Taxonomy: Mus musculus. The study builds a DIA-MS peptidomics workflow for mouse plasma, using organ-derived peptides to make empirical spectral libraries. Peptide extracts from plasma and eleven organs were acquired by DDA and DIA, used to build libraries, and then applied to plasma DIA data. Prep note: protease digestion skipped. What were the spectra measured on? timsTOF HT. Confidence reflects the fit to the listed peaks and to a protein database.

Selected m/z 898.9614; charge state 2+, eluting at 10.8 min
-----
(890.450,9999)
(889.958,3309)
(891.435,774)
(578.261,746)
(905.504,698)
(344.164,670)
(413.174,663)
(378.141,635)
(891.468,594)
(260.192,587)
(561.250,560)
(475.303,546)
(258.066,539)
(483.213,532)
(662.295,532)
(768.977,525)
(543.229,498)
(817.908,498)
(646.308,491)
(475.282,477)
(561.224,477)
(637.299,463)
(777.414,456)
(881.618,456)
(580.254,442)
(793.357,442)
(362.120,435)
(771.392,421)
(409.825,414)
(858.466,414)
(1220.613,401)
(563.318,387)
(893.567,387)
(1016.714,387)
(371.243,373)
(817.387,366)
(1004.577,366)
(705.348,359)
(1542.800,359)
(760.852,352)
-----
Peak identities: y2+ +LK at 260.192; y4+ +SQ at 475.282; y7+ +SQS at 777.414; y8+ +K at 905.504; y9+ +V at 1004.577; b5+ at 578.261; b7+ +SQ at 793.357; b13++ at 705.348; b4-H2O+ at 413.174; b5-NH3+ at 561.224; b14-NH3++ at 760.852; b15-NH3++ at 817.387; parent-H2O++ at 889.958; parent-NH3++ at 890.450
Best hit: QQSSFSQVKSQSSQLK
Probability correct: 0.90
Modified residues: none; Chemical formula: C75H125N23O28; Precursor mass error: +1.0 ppm; Share of listed intensity explained: 60%; Bond coverage: 7 of 15